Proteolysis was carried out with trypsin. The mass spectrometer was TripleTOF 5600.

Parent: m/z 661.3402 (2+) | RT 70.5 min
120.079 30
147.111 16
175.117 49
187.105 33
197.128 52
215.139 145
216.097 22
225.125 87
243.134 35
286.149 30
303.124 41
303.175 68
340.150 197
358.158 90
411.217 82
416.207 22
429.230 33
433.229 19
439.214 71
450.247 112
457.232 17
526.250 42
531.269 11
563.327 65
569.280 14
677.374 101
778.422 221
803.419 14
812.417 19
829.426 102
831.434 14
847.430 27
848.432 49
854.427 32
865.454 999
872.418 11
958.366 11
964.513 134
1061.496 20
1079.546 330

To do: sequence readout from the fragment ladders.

Charge 2+ and m/z 661.3402 put the neutral mass of the precursor at 1320.666 Da.

y ions: C-terminus first, starting mass water plus a proton (19.018):
y1 175.117: +156.099 = R
y2 303.175: +128.058 = Q
y3 450.247: +147.072 = F
y4 563.327: +113.080 = L/I
y5 677.374: +114.047 = N
y6 778.422: +101.048 = T
y7 865.454: +87.032 = S
y8 964.513: +99.059 = V
y9 1079.546: +115.033 = D
Whole peptide (MH+) minus the last y ion: 242.13 = a gap that fits E + L/I, or K + N (order open)

b-ion ladder, read starting at the N-terminus, from a single proton (1.007):
b2 243.134: +242.127 = a gap that fits E + L/I, or K + N (order open)
b3 358.158: +115.024 = D
b4 457.232: +99.074 = V

That gives <gap 242.127>DVSTNLFQR; these steps do not settle the rest. Leu and Ile weigh the same, so both are written L.

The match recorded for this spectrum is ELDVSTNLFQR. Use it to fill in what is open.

EL weighs 242.127, for the gap of 242.127.
Peptide mass: 1320.667 Da (calculated).

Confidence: confident, 99%
Identified fragments: imm(F) at 120.079; y1 at 175.117; a2 at 215.139; internal TN at 216.097; b2-H2O at 225.125; b2 at 243.134; y2-NH3 at 286.149; y2 at 303.175; b3-H2O at 340.150; b3 at 358.158; a4 at 429.230; y7^2 at 433.229; b4-H2O at 439.214; y3 at 450.247; b4 at 457.232; b5-H2O at 526.250; y9-H2O^2 at 531.269; y4 at 563.327; y5 at 677.374; y6 at 778.422; y7-H2O at 847.430; y7-NH3 at 848.432; b8-H2O at 854.427; y7 at 865.454; y8 at 964.513; y9 at 1079.546